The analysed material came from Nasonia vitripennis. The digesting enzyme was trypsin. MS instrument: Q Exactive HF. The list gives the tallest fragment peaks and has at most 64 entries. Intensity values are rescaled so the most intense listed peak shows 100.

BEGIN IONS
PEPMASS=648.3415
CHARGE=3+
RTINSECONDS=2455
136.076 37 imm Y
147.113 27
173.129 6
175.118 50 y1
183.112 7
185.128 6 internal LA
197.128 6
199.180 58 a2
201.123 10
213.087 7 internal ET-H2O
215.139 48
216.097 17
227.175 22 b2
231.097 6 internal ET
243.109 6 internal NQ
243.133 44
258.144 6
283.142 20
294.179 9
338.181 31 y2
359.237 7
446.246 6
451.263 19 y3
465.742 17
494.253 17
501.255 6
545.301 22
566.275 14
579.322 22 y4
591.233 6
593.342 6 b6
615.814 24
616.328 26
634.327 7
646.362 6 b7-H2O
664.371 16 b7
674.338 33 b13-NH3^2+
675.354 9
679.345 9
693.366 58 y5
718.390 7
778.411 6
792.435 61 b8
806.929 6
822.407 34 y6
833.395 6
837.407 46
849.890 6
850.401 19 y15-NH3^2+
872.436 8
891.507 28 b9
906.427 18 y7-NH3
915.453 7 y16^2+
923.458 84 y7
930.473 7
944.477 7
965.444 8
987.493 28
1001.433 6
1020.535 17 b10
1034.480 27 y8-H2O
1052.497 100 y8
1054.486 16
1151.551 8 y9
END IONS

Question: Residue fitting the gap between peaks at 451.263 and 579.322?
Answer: The match is glutamine (Q): gap 128.059, residue mass 128.059.

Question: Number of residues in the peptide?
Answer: It contains 17 residues.

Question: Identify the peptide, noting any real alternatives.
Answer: LLAAHSAQVETENQLYR
Match confidence: 90%

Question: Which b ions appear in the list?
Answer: b2, b6, b7, b8, b9 and b10.

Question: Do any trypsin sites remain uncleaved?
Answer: None present.

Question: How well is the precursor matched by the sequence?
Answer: By calculation the m/z is 648.3376, which means an error of +6.1 ppm.